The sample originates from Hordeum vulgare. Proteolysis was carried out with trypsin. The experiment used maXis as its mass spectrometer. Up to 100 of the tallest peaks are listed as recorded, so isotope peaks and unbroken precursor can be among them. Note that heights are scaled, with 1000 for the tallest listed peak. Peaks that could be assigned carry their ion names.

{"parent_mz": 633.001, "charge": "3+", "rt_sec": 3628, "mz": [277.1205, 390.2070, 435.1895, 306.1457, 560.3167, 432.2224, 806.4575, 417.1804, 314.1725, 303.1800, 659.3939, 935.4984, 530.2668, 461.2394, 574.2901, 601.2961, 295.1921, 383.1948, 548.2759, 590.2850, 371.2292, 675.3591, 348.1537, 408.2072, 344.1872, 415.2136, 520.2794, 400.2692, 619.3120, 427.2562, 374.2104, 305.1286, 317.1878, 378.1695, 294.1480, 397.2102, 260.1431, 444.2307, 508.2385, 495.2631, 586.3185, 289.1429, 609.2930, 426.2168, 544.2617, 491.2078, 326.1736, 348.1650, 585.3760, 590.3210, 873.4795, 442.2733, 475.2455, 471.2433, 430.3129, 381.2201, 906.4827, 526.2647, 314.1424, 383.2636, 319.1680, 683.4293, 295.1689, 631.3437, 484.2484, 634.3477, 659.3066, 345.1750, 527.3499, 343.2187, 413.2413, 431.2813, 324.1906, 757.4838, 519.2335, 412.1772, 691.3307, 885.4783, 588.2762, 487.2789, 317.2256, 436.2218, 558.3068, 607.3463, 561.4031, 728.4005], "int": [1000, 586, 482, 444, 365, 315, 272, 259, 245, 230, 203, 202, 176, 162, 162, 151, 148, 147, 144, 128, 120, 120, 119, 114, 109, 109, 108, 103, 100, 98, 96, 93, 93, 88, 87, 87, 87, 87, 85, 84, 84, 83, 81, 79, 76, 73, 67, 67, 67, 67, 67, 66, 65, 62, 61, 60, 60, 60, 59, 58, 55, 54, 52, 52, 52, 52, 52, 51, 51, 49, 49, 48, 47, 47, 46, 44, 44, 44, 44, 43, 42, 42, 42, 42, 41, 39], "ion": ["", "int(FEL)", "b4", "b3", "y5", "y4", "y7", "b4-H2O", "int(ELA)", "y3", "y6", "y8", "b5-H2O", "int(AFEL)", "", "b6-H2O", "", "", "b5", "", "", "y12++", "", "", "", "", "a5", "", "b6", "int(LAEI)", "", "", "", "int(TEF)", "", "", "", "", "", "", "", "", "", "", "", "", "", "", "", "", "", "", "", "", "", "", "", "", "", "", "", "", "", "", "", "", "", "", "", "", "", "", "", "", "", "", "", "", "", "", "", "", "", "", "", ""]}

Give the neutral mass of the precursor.
(m/z − 1.00728) × 3 = 1895.981 Da.

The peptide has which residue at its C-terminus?
It is arginine (R).

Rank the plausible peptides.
{"SAFELAEITEFVKEAGR": "firm, 99%"}

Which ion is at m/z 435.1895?
The peak at m/z 435.1895 is assigned to b4, which represents the first 4 residues (SAFE), charge 1+.

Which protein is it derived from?
protein disulfide-isomerase (LOC123398538, F2CPT7), residues 375 to 391.

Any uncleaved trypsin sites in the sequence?
The sequence shows 1: after K13.